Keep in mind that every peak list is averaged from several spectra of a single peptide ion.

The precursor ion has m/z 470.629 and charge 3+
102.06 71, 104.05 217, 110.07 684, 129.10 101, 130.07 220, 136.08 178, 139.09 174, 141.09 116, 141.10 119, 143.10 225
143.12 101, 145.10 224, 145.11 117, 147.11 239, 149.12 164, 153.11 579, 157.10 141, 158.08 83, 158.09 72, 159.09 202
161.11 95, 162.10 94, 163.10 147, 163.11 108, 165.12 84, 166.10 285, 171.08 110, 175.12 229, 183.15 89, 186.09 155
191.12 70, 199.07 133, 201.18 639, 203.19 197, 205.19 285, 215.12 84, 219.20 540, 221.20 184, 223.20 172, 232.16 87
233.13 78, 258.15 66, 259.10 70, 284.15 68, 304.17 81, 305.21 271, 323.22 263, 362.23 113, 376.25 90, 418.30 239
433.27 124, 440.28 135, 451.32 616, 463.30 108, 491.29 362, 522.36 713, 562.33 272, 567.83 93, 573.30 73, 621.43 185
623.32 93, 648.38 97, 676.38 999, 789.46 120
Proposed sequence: (+304.21)-WANIVAK(+304.21)
Est. probability: 99%
PTMs: an iTRAQ 8-plex tag on the N-terminus and an iTRAQ 8-plex tag on K7 | Chemical formula: C52[13C]14H108N16[15N]2O15 | Calculated monoisotopic mass: 1408.8652 Da | Backbone bonds with an ion: 6 of 6 | Source protein: Probable transcriptional regulatory protein YeeN (yeeN, P0A8A2) | Residues: 5-11 | Species: Escherichia coli
Fragment matches:
102.06 71 <?>, 104.05 217 <?>, 110.07 684 <?>, 129.10 101 <?>, 130.07 220 <?>, 136.08 178 <?>, 139.09 174 <?>, 141.09 116 <?>, 141.10 119 <?>, 143.10 225 <?>
143.12 101 <?>, 145.10 224 <?>, 145.11 117 <?>, 147.11 239 <?>, 149.12 164 <?>, 153.11 579 <?>, 157.10 141 <?>, 158.08 83 <?>, 158.09 72 <?>, 159.09 202 <immonium W>
161.11 95 <?>, 162.10 94 <?>, 163.10 147 <?>, 163.11 108 <?>, 165.12 84 <?>, 166.10 285 <?>, 171.08 110 <?>, 175.12 229 <?>, 183.15 89 <?>, 186.09 155 <?>
191.12 70 <?>, 199.07 133 <?>, 201.18 639 <?>, 203.19 197 <?>, 205.19 285 <?>, 215.12 84 <?>, 219.20 540 <?>, 221.20 184 <?>, 223.20 172 <?>, 232.16 87 <?>
233.13 78 <?>, 258.15 66 <?>, 259.10 70 <?>, 284.15 68 <?>, 304.17 81 <?>, 305.21 271 <whole tag>, 323.22 263 <?>, 362.23 113 <?>, 376.25 90 <?>, 418.30 239 <?>
433.27 124 <?>, 440.28 135 <?>, 451.32 616 <y1>, 463.30 108 <a1>, 491.29 362 <b1>, 522.36 713 <y2>, 562.33 272 <b2>, 567.83 93 <?>, 573.30 73 <?>, 621.43 185 <y3>
623.32 93 <?>, 648.38 97 <a3>, 676.38 999 <b3>, 789.46 120 <b4>

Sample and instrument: The sample was sourced from Escherichia coli. Frag. method: HCD.